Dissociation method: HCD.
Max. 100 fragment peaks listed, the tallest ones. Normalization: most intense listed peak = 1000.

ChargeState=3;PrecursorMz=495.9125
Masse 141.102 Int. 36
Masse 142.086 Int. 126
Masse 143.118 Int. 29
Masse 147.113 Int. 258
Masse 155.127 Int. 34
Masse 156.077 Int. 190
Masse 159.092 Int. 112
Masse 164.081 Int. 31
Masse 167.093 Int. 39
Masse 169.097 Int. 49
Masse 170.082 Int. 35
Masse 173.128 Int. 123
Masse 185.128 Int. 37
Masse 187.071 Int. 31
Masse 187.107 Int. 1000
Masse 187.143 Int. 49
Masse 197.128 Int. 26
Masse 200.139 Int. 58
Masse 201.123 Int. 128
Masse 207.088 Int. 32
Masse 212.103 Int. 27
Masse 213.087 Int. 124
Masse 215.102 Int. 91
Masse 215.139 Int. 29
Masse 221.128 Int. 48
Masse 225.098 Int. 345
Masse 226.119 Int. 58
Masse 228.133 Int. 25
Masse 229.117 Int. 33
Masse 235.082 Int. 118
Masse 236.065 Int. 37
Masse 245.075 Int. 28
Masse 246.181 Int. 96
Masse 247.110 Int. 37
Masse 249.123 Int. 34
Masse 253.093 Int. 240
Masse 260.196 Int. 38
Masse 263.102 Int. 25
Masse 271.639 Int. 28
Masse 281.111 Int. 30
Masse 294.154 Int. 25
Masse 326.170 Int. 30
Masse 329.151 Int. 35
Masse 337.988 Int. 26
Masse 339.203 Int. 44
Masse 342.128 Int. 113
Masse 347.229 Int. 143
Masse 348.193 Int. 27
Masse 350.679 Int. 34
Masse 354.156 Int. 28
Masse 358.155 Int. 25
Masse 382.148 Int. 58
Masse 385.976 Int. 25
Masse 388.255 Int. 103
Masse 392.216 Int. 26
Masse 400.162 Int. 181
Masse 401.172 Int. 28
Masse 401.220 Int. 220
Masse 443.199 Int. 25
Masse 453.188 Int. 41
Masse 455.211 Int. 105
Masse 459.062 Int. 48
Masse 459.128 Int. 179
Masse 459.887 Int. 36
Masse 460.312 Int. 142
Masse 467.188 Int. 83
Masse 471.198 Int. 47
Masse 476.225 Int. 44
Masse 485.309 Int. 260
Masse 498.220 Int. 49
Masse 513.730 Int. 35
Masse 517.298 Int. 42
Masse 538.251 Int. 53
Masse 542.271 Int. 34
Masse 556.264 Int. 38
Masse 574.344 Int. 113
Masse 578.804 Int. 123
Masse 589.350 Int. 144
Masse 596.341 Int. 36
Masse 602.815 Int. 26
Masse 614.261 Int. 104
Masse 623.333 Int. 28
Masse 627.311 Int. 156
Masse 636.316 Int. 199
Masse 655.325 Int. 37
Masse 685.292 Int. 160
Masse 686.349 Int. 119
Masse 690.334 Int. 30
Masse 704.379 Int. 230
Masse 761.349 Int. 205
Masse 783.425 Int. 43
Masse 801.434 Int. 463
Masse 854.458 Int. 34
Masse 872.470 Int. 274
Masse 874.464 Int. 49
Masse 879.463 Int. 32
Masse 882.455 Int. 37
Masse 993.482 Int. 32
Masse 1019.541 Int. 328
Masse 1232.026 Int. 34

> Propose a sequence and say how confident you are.
DVN(deam)HFAPDELTVK [99%]

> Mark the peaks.
141.102 is internal-AP-CO, 147.113 is y1, 169.097 is internal-AP, 173.128 is internal-TV-CO, 187.107 is a2, 187.143 is internal-LT-CO, 197.128 is internal-LT-H2O, 201.123 is internal-TV, 213.087 is internal-PD, 215.102 is b2, 215.139 is internal-LT, 225.098 is internal-N(deam)H-CO, 245.075 is internal-DE, 246.181 is y2, 253.093 is internal-N(deam)H, 342.128 is internal-PDE, 347.229 is y3, 392.216 is y7-H2O^2, 400.162 is internal-N(deam)HF, 401.220 is y7^2, 455.211 is internal-PDEL, 460.312 is y4, 467.188 is b4, 471.198 is internal-N(deam)HFA, 556.264 is internal-PDELT, 578.804 is y10^2, 589.350 is y5, 614.261 is b5, 627.311 is y11-H2O^2, 636.316 is y11^2, 655.325 is internal-PDELTV, 685.292 is b6, 704.379 is y6, 783.425 is y7-H2O, 801.434 is y7, 854.458 is y8-H2O, 872.470 is y8, 1019.541 is y9

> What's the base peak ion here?
At m/z 187.107 the ion is a2, which denotes the first 2 residues (DV), charge 1+, minus CO.